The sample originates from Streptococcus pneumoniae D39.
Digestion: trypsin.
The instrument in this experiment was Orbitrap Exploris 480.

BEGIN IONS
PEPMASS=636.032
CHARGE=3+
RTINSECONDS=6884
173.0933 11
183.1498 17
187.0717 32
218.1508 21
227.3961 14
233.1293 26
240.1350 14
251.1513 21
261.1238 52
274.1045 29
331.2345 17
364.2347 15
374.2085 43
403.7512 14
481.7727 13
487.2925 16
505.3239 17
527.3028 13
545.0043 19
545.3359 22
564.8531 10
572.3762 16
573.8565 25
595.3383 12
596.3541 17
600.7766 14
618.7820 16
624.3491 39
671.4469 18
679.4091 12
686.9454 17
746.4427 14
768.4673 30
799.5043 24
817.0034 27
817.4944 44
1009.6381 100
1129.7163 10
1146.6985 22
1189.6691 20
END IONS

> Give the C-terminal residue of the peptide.
Lysine (K)

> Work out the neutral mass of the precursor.
In daltons, 1905.074, from (m/z − 1.00728) × 3.

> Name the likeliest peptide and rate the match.
SGEPYIIHPIQVAGILAK, probability 0.99

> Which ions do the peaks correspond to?
  218.1508 y2
  274.1045 b3
  331.2345 y3
  364.2347 int IIH
  374.2085 int PYI
  487.2925 int PYII
  505.3239 y10(2+)
  545.0043 y15(3+)
  545.3359 y15(3+) isotope
  572.3762 y6
  573.8565 y11(2+)
  624.3491 int PYIIH
  671.4469 y7
  686.9454 y13(2+)
  768.4673 y14(2+)
  799.5043 y8
  817.0034 y15(2+)
  1009.6381 y10
  1146.6985 y11